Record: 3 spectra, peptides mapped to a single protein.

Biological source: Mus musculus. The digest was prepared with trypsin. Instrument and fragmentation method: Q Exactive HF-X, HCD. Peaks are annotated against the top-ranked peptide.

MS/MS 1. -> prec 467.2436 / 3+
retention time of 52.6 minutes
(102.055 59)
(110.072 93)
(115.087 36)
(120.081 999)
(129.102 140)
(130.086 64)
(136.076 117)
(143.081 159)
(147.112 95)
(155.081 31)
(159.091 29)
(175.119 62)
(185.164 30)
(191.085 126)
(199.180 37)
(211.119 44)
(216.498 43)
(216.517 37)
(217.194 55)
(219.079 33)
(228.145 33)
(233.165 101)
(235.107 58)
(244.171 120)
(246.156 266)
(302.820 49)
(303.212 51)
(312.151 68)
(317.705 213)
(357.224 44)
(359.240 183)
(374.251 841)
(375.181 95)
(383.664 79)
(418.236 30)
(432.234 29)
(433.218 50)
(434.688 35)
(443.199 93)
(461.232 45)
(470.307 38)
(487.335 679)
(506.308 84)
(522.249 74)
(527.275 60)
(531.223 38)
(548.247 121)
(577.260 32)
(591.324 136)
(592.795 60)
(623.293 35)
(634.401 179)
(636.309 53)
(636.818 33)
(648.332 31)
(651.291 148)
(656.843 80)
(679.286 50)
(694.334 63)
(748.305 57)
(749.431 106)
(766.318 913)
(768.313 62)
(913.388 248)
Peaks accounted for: 102.06 Imm-E, 120.08 Imm-F, 129.10 y1-H2O, 130.09 y1-NH3, 147.11 y1, 191.09 a2, 219.08 b2, 228.15 internal AR, 244.17 y4++, 303.21 y2, 317.71 y5++, 357.22 y3-NH3, 374.25 y3, 375.18 b3, 383.66 b6++, 433.22 internal RFE, 470.31 y4-NH3, 487.34 y4, 522.25 b4, 548.25 internal RFED, 591.32 y9++, 623.29 a5, 634.40 y5, 648.33 y10-NH3++, 651.29 b5, 656.84 y10++, 748.31 b6-H2O, 749.43 y6, 766.32 b6, 913.39 b7
First choice: SMRFEDFLARK, secure, 99%

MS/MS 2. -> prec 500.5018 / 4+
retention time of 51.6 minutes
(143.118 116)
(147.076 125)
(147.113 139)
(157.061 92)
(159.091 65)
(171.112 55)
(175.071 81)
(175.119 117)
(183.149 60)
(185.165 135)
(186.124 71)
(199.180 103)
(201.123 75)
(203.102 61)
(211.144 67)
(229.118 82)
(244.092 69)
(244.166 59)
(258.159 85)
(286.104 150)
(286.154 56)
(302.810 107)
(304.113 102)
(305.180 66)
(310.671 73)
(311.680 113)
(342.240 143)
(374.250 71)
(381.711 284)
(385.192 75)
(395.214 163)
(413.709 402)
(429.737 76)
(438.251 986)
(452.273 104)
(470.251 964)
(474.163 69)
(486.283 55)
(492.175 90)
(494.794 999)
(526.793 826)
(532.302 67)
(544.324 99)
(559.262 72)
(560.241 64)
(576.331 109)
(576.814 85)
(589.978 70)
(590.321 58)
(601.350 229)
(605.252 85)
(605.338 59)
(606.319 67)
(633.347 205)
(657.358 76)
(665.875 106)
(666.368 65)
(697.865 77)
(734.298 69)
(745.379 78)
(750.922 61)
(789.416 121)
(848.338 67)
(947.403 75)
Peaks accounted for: 143.12 internal GI-CO, 147.08 a2, 157.06 b2-H2O, 171.11 internal GI, 175.07 b2, 175.12 y1, 244.09 internal EN, 286.10 b3-H2O, 304.11 b3, 311.68 y5++, 381.71 y7-CH4SO++, 385.19 y6++, 413.71 y7++, 438.25 y8-CH4SO++, 470.25 y8++, 474.16 b5-H2O, 492.18 b5, 494.79 y9-CH4SO++, 526.79 y9++, 544.32 y10-CH4SO++, 576.33 y10++, 601.35 y11-CH4SO++, 605.25 b6, 633.35 y11++, 697.87 y12++, 734.30 b7, 848.34 b8, 947.40 b9
First choice: SSEMGIENVILGM[Oxidation]PHRGR, secure, 99%

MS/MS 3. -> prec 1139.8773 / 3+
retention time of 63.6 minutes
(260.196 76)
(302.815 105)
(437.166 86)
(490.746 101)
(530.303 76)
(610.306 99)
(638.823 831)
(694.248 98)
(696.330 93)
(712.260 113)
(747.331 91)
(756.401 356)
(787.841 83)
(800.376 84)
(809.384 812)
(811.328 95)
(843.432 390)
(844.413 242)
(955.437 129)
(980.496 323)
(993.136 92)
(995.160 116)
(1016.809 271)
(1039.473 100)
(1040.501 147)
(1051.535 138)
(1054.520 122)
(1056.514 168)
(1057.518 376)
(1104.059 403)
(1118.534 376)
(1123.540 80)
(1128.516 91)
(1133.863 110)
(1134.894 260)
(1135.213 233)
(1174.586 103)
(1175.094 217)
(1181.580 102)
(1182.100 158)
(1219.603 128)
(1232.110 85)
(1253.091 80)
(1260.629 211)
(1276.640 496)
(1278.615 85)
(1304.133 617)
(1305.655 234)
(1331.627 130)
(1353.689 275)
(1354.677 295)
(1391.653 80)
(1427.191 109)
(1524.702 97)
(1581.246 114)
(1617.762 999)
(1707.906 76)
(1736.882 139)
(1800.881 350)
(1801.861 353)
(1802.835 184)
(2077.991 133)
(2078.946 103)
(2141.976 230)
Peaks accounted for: 437.17 b4, 490.75 y8++, 530.30 y4, 610.31 y11++, 638.82 y12++, 694.25 b6-H2O, 696.33 y13++, 712.26 b6, 747.33 b7-CH4SO, 756.40 y6, 787.84 b14++, 800.38 y15-H2O++, 809.38 y15++, 811.33 b7, 843.43 y7, 980.50 y8, 1051.54 y9, 1118.53 prec-CH4SO+++, 1133.86 prec-H2O+++, 1181.58 y21++, 1219.60 y11, 1232.11 y22++, 1260.63 y23++, 1276.64 y12, 1304.13 y24++, 1331.63 b25++, 1353.69 y25++, 1391.65 y13, 1427.19 y26++, 1617.76 y15, 1800.88 b16, 2077.99 b19-CH4SO, 2141.98 b19
First choice: SSFDQM[Oxidation]VSGTSFQRLIPEDGPAAHSPEQVQR, secure, 99%

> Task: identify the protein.
2-oxoglutarate dehydrogenase-like, mitochondrial (Ogdhl, E9Q7L0).

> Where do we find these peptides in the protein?
SMRFEDFLARK (267-277), SSEMGIENVILGMPHRGR (303-320), SSFDQMVSGTSFQRLIPEDGPAAHSPEQVQR (875-905).

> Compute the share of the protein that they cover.
The coverage comes to 60 of 1029 residues, or 6%.